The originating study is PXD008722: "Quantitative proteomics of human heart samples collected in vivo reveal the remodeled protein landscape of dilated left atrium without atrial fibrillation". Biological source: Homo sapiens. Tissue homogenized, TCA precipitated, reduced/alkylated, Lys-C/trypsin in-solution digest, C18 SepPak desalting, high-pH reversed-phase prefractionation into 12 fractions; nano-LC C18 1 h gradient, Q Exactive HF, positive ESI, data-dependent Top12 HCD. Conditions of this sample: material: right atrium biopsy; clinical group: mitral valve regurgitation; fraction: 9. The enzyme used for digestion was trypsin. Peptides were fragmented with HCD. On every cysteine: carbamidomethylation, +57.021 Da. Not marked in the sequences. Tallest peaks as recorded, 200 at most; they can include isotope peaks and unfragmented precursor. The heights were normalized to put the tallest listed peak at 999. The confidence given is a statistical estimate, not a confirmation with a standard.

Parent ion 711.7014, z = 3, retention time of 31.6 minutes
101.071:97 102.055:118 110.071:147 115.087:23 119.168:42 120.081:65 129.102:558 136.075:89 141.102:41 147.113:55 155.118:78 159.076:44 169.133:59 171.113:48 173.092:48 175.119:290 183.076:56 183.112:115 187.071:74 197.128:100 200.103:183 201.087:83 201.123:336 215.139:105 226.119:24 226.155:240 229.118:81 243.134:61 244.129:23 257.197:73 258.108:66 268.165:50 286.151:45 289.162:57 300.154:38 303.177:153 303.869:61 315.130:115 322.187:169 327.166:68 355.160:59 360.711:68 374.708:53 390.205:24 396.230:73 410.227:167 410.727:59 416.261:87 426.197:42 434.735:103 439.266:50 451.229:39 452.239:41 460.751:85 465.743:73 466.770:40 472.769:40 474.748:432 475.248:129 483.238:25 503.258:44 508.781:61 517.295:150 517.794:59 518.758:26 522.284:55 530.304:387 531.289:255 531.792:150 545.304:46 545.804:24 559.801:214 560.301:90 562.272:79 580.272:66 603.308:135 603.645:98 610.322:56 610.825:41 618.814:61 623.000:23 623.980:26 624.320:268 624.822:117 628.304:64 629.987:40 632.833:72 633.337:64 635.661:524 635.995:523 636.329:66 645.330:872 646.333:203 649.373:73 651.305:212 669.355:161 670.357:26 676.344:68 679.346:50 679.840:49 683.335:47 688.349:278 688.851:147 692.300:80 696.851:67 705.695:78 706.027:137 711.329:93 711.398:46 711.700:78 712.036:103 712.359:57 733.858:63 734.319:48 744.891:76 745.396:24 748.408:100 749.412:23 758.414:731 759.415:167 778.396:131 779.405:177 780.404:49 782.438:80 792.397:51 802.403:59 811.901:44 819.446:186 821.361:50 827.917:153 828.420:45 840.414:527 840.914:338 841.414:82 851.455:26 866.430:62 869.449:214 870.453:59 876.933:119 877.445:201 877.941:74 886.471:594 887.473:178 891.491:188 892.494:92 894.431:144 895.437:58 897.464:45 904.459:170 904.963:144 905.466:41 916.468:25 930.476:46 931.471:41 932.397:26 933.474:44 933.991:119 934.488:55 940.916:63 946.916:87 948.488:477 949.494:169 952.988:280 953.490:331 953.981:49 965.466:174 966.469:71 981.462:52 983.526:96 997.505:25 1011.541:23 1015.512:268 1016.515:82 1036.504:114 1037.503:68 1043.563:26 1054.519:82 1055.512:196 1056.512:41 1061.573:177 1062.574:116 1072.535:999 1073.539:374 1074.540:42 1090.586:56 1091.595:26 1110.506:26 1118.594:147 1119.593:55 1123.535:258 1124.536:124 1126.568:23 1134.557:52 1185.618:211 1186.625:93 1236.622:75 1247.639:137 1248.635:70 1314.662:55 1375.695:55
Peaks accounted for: 102.06 (a1+), 120.08 (imm F), 175.12 (y1+), 201.12 (a2+), 226.12 (y3++), 229.12 (b2+), 258.11 (internal AAD), 322.19 (y2+), 390.21 (y6++), 439.27 (internal PKGGV), 451.23 (y3+), 483.24 (y8++), 518.76 (y9++), 562.27 (y10++), 580.27 (y4+), 603.31 (y17+++), 603.65 (y17+++ isotope), 618.81 (y11++), 635.66 (y18+++), 636.00 (y18+++ isotope), 636.33 (y18+++ 2nd isotope), 651.31 (y5+), 683.34 (y12++), 705.70 (parent-H2O+++), 706.03 (parent-NH3+++), 711.70 (parent+++), 712.04 (parent+++ isotope), 733.86 (y13++), 779.41 (y6+), 780.40 (y6+ isotope), 811.90 (y15++), 840.41 (y16++), 840.91 (y16++ isotope), 841.41 (y16++ 2nd isotope), 894.43 (y7+), 895.44 (y7+ isotope), 897.46 (b9+), 904.46 (y17++), 904.96 (y17++ isotope), 905.47 (y17++ 2nd isotope), 952.99 (y18++), 953.49 (y18++ isotope), 965.47 (y8+), 966.47 (y8+ isotope), 1036.50 (y9+), 1037.50 (y9+ isotope), 1123.54 (y10+), 1124.54 (y10+ isotope), 1236.62 (y11+)
Proposed peptides:
1) EVPKGGVTEISAADKAEEFR - 99%
Error: +3.5 ppm
Intensity explained: 28%
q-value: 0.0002
Protein: Xaa-Pro aminopeptidase 1 (XPNPEP1, Q9NQW7)
Location: 351-370
Neutral mass: 2132.082 Da
Residues whose order the peaks leave open: E1-V2, G6-V7